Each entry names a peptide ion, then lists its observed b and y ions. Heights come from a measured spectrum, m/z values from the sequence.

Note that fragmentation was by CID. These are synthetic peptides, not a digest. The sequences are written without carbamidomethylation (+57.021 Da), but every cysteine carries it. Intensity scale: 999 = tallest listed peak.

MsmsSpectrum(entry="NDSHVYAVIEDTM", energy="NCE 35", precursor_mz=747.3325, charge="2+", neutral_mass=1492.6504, peaks=[(230.077, 1, "b2"), (251.106, 32, "y2"), (366.133, 37, "y3"), (394.172, 3, "b7 2+"), (443.706, 5, "b8 2+"), (454.168, 7, "b4"), (495.176, 96, "y4"), (500.248, 20, "b9 2+"), (553.237, 34, "b5"), (589.282, 11, "y10 2+"), (608.260, 324, "y5"), (622.283, 48, "b11 2+"), (672.807, 999, "b12 2+"), (690.311, 17, "y12 2+"), (707.328, 58, "y6"), (716.300, 90, "b6"), (778.365, 30, "y7"), (787.337, 75, "b7"), (886.405, 570, "b8"), (941.428, 19, "y8"), (999.489, 396, "b9"), (1040.497, 3, "y9"), (1128.532, 139, "b10"), (1177.556, 2, "y10"), (1243.559, 81, "b11"), (1264.588, 6, "y11"), (1344.607, 12, "b12")])

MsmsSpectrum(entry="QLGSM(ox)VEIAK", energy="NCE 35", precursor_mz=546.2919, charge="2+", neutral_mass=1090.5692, peaks=[(218.150, 476, "y2"), (242.150, 154, "b2"), (299.171, 21, "b3"), (331.234, 481, "y3"), (353.694, 28, "y6 2+"), (386.203, 18, "b4"), (397.210, 185, "y7 2+"), (425.721, 790, "y8 2+"), (460.277, 689, "y4"), (482.263, 42, "y9 2+"), (559.345, 715, "y5"), (632.307, 23, "b6"), (706.380, 414, "y6"), (761.350, 29, "b7"), (793.412, 108, "y7"), (850.434, 999, "y8"), (874.434, 67, "b8"), (945.471, 54, "b9"), (963.518, 26, "y9")])

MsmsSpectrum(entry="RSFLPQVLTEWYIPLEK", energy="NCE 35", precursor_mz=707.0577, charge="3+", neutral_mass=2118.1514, peaks=[(244.140, 7, "b2"), (276.155, 14, "y2"), (300.192, 3, "y5 2+"), (301.176, 2, "b5 2+"), (365.206, 17, "b6 2+"), (389.239, 9, "y3"), (391.209, 5, "b3"), (414.740, 31, "b7 2+"), (471.282, 57, "b8 2+"), (474.763, 24, "y7 2+"), (486.292, 651, "y4"), (504.293, 56, "b4"), (521.806, 92, "b9 2+"), (539.284, 15, "y8 2+"), (586.327, 82, "b10 2+"), (589.808, 66, "y9 2+"), (599.376, 233, "y5"), (601.346, 38, "b5"), (646.350, 41, "y10 2+"), (679.367, 275, "b11 2+"), (729.404, 35, "b6"), (759.914, 9, "y12 2+"), (760.898, 443, "b12 2+"), (762.440, 306, "y6"), (808.440, 125, "y13 2+"), (817.440, 999, "b13 2+"), (828.473, 63, "b7"), (864.982, 9, "y14 2+"), (865.967, 24, "b14 2+"), (922.509, 56, "b15 2+"), (941.557, 42, "b8"), (948.519, 162, "y7"), (982.032, 5, "y16 2+"), (1042.604, 29, "b9"), (1077.562, 29, "y8"), (1171.647, 51, "b10"), (1178.609, 26, "y9"), (1291.693, 5, "y10"), (1357.726, 3, "b11"), (1518.820, 1, "y12"), (1520.790, 3, "b12"), (1615.873, 1, "y13"), (1633.874, 2, "b13")])

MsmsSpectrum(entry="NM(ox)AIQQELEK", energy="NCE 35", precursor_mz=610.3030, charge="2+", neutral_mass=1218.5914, peaks=[(262.086, 424, "b2"), (276.155, 73, "y2"), (333.123, 377, "b3"), (387.703, 11, "y6 2+"), (389.239, 105, "y3"), (444.245, 12, "y7 2+"), (446.207, 271, "b4"), (479.764, 10, "y8 2+"), (518.282, 150, "y4"), (553.282, 181, "y9 2+"), (574.265, 104, "b5"), (646.341, 301, "y5"), (702.324, 57, "b6"), (774.399, 932, "y6"), (831.367, 64, "b7"), (887.483, 511, "y7"), (944.451, 74, "b8"), (958.520, 999, "y8"), (1073.493, 92, "b9"), (1105.556, 2, "y9")])

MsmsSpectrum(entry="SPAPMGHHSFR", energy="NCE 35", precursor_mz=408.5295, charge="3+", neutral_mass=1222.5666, peaks=[(175.119, 8, "y1"), (185.092, 115, "b2"), (205.113, 1, "y3 2+"), (256.129, 137, "b3"), (273.643, 52, "y4 2+"), (322.187, 3, "y2"), (339.655, 10, "b7 2+"), (342.172, 7, "y5 2+"), (353.182, 5, "b4"), (370.683, 22, "y6 2+"), (409.219, 1, "y3"), (436.203, 33, "y7 2+"), (451.701, 6, "b9 2+"), (484.222, 2, "b5"), (484.730, 999, "y8 2+"), (520.248, 653, "y9 2+"), (541.244, 5, "b6"), (546.278, 18, "y4"), (568.775, 67, "y10 2+"), (678.303, 7, "b7"), (683.337, 3, "y5"), (740.359, 5, "y6"), (871.399, 2, "y7"), (968.452, 1, "y8")])

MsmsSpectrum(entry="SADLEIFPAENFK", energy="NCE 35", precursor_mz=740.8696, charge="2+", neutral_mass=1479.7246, peaks=[(274.103, 52, "b3"), (294.181, 14, "y2"), (353.182, 1, "y6 2+"), (387.187, 50, "b4"), (408.224, 56, "y3"), (426.716, 2, "y7 2+"), (483.258, 1, "y8 2+"), (516.230, 185, "b5"), (537.267, 25, "y4"), (547.779, 3, "y9 2+"), (604.322, 13, "y10 2+"), (608.304, 27, "y5"), (629.314, 407, "b6"), (661.835, 8, "y11 2+"), (697.354, 2, "y12 2+"), (705.357, 835, "y6"), (776.383, 320, "b7"), (852.425, 999, "y7"), (873.435, 15, "b8"), (944.472, 18, "b9"), (965.509, 404, "y8"), (1073.515, 51, "b10"), (1094.552, 166, "y9"), (1187.558, 16, "b11"), (1207.636, 20, "y10"), (1322.663, 8, "y11"), (1334.626, 17, "b12")])